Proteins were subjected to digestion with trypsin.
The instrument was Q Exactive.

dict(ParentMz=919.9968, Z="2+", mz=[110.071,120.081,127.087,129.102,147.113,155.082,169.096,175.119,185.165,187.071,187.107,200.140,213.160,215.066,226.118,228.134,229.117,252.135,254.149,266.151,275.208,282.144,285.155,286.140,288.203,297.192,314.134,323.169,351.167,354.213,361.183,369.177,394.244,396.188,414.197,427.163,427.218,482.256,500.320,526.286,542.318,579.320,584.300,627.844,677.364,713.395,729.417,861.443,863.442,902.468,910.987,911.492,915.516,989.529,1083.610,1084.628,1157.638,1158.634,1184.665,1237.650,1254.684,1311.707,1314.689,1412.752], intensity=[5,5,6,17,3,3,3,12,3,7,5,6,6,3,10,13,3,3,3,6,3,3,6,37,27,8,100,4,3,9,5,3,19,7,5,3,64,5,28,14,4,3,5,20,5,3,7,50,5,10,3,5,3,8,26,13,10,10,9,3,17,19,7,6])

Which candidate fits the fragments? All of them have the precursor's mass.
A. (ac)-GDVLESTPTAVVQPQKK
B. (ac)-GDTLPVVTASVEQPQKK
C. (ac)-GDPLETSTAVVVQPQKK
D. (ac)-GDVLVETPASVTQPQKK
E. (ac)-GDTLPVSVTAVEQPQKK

Choose D, (ac)-GDVLVETPASVTQPQKK.

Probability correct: 0.99
Fragment annotation:
129.102,y1-H2O
147.113,y1
169.096,int PA
185.165,int VL-CO
187.071,a2
187.107,int SV
213.160,int VL
215.066,b2
226.118,int QP
229.117,int VE
275.208,y2
286.140,a3
314.134,b3
354.213,int PQK
427.218,b4
500.320,y4
526.286,b5
542.318,y10^2
729.417,y6
910.987,prec-H2O^2
911.492,prec-NH3^2
915.516,y8
1083.610,y10
1184.665,y11
1412.752,y13
Apparently also in the isolation window: EGLNLGPPAKPSPYEIR (2+), giving y1 175.119, y2 288.203, b4 414.197, b6 584.300, y5 677.364, y7 861.443, y11 1254.684, y12 1311.707